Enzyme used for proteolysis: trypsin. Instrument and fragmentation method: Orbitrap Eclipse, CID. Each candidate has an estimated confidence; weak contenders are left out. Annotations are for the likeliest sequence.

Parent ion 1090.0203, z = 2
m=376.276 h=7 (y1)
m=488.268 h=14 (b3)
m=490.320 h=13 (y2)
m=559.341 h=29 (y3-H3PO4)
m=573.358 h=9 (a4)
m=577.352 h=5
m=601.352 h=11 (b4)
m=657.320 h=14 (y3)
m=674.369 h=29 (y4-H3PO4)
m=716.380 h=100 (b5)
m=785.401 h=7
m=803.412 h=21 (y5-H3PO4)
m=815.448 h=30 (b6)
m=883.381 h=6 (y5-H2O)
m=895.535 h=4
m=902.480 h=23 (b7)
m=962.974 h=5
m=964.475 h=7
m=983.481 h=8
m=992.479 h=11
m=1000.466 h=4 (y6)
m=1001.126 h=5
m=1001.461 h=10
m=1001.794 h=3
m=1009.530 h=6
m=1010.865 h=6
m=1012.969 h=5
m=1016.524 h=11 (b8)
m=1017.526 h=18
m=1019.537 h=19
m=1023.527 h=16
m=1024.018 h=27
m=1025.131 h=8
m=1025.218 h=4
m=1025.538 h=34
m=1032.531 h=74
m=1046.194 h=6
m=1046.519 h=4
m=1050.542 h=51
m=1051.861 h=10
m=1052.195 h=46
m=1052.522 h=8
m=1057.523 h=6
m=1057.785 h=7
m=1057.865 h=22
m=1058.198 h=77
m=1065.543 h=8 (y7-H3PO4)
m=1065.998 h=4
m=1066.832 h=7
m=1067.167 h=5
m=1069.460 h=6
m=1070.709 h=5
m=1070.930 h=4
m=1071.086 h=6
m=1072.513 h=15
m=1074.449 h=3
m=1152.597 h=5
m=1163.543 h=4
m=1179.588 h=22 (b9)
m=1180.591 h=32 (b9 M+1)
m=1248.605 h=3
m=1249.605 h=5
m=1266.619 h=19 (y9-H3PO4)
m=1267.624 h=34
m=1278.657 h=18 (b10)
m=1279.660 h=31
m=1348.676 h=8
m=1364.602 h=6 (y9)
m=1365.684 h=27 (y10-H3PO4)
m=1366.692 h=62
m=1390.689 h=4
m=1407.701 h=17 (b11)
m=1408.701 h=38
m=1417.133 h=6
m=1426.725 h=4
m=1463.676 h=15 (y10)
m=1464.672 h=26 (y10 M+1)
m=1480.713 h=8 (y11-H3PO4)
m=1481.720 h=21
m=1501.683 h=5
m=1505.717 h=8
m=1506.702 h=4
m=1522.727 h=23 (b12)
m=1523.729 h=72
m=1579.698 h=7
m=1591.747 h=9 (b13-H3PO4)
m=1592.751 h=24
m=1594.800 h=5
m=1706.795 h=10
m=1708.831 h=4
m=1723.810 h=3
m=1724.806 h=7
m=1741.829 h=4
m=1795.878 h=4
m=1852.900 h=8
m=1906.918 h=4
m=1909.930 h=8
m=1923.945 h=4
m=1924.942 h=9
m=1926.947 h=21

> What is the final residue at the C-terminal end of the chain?
Lysine (K).

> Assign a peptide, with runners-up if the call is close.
{"[TMT6plex]-GSNIDVSNYVEDS[Phospho]NK[TMT6plex]": "high, 99%"}

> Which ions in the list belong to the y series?
y1, y2, y3, y6, y9 and y10.

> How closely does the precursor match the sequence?
Calculated m/z: 1090.0197; error: +0.6 ppm.

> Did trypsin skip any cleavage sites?
No missed sites.